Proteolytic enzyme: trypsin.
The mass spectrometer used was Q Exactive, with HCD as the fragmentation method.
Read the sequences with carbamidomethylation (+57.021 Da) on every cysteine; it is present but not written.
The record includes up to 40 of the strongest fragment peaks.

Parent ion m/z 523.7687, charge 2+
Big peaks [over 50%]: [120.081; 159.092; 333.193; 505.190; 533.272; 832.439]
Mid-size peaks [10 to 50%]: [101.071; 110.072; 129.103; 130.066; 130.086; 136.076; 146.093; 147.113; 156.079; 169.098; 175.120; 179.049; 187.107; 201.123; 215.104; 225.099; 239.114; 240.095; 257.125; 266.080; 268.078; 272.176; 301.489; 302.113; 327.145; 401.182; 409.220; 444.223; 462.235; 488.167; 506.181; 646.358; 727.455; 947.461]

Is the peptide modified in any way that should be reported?
No modifications to list.

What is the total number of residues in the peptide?
The peptide is 8 residues long.

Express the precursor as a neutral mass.
1045.523 Da, found by subtracting 1.00728 from the m/z and multiplying the difference by 2.

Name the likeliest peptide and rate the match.
VDWLAEWK
Conf.: near certain

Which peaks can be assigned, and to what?
y1-H2O 129.103
y1-NH3 130.086
y1 147.113
immonium W 159.092
a2 187.107
b2 215.104
DW internal 302.113
y2 333.193
b3 401.182
y3-H2O 444.223
y3 462.235
y4 533.272
y5 646.358
y6 832.439
y7 947.461

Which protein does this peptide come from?
ADP-ribose pyrophosphatase, mitochondrial (NUDT9, A0A8V0XAH5, Gallus gallus), residues 138 to 145.

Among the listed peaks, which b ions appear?
b2 and b3.

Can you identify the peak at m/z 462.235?
The peak at m/z 462.235 belongs to y3, i.e. the last 3 residues (EWK), charge 1+.

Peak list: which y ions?
y1, y2, y3, y4, y5, y6 and y7.